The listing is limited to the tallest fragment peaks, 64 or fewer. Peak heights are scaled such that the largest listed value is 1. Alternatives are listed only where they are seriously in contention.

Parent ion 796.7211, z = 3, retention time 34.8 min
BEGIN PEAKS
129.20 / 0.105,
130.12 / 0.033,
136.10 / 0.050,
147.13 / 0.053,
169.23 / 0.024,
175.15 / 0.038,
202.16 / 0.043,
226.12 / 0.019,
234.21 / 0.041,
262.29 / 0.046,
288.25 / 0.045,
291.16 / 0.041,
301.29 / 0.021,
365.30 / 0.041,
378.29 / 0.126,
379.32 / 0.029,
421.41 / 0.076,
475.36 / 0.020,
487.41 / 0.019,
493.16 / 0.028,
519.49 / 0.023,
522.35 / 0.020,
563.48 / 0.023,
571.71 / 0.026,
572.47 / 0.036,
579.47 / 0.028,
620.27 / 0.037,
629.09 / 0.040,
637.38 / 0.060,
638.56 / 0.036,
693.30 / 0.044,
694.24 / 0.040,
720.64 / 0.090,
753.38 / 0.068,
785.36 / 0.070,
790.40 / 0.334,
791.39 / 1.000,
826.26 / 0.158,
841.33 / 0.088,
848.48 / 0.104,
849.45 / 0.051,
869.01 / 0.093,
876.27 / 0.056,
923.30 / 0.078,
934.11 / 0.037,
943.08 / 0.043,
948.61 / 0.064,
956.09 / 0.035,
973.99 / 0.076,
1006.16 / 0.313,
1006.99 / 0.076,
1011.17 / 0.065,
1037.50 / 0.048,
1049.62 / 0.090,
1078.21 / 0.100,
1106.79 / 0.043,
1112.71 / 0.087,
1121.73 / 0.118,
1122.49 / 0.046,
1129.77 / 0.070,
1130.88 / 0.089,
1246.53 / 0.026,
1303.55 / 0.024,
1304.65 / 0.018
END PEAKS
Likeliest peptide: YAMRDLVHRLPGGN(deam)NSNNSGSK (weak) / YAMRDLVHRLPGGNNSNN(deam)SGSK (very weak) / YAMRDLVHRLPGGNN(deam)SNNSGSK (very weak)
The doubt is over which residue is modified.
Organism: Mus musculus
Peak annotations, taking the likeliest candidate: 129.20: y1-H2O | 147.13: y1 | 234.21: y2 | 291.16: y3 | 378.29: y4 | 379.32: y4 isotope | 522.35: b4 | 620.27: b5-NH3 | 637.38: b5 | 693.30: y7 | 791.39: b14++ | 848.48: b15++ | 934.11: y18++ | 1006.16: b18++ | 1049.62: b19++ | 1078.21: b20++ | 1112.71: b21-H2O++ | 1121.73: b21++ | 1246.53: y13

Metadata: This sample is of Mus musculus origin. Enzymatic digestion was performed using trypsin. MS instrument: Orbitrap Fusion | fragmentation: HCD. Fragment m/z values are accurate only to about 0.5.